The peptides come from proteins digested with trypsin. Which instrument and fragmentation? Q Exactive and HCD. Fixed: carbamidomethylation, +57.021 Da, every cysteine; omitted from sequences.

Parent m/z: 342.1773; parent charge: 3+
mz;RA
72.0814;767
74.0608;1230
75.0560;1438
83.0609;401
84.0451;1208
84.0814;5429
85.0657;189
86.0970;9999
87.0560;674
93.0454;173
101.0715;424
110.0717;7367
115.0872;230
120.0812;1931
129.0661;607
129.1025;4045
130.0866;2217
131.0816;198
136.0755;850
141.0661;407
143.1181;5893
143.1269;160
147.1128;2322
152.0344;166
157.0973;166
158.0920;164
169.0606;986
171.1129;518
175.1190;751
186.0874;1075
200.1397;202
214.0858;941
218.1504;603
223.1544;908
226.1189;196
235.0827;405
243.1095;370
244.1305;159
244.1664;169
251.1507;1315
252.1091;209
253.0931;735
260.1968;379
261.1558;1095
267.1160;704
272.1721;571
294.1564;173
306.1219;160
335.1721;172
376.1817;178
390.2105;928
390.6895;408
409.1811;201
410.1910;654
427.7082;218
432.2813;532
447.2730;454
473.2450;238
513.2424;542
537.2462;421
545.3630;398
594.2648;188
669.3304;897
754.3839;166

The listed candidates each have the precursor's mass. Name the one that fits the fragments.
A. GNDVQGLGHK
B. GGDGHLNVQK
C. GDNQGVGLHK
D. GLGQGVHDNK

GLGQGVHDNK, choice D.

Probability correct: 0.99
Assignments: 72.0814: imm. V, 74.0608: y1++, 84.0451: imm. Q-NH3, 84.0814: imm. K-NH3, 86.0970: imm. L/I, 87.0560: imm. N, 101.0715: imm. Q, 110.0717: imm. H, 129.1025: y1-H2O+, 130.0866: y1-NH3+, 131.0816: y2++, 143.1181: a2+, 147.1128: y1+, 157.0973: internal GV, 158.0920: internal GQ-CO, 171.1129: b2+, 186.0874: internal GQ, 200.1397: a3+, 243.1095: internal GQG, 244.1305: y2-NH3+, 253.0931: internal HD, 261.1558: y2+, 294.1564: internal GVH, 335.1721: y6++, 376.1817: y3+, 390.6895: y7-NH3++, 409.1811: internal GVHD, 427.7082: y8++, 513.2424: y4+, 669.3304: y6+